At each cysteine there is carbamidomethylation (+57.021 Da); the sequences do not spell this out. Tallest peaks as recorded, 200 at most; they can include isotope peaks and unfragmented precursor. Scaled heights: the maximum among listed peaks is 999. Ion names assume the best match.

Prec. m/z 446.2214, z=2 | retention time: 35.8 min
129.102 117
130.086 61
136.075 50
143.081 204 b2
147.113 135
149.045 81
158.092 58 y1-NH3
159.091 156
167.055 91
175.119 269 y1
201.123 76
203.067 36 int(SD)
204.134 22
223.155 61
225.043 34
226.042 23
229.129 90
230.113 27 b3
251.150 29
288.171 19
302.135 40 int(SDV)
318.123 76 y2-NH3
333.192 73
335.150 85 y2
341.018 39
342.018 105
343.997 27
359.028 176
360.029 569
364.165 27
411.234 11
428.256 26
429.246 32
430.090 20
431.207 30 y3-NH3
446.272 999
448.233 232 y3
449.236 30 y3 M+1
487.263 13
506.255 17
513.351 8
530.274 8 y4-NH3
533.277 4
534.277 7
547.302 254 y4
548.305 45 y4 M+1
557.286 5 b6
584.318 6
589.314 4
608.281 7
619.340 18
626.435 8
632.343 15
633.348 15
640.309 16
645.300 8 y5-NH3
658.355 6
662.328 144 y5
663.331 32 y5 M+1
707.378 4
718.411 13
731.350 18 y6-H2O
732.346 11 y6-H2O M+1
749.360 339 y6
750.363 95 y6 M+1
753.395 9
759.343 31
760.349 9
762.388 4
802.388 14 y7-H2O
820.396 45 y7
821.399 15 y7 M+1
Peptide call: AASDVLCR
Assignment confidence: very strong, 99%
Formula: C35H62N12O13S
Calculated mass: 890.4280 Da
Bond coverage: 7 of 7
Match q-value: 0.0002
Neutral mass: 890.428 Da

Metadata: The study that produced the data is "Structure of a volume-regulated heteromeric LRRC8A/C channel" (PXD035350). Species listed for the study: Homo sapiens and Mus musculus. Protease used: trypsin. For these measurements the instrument was Orbitrap Exploris 480.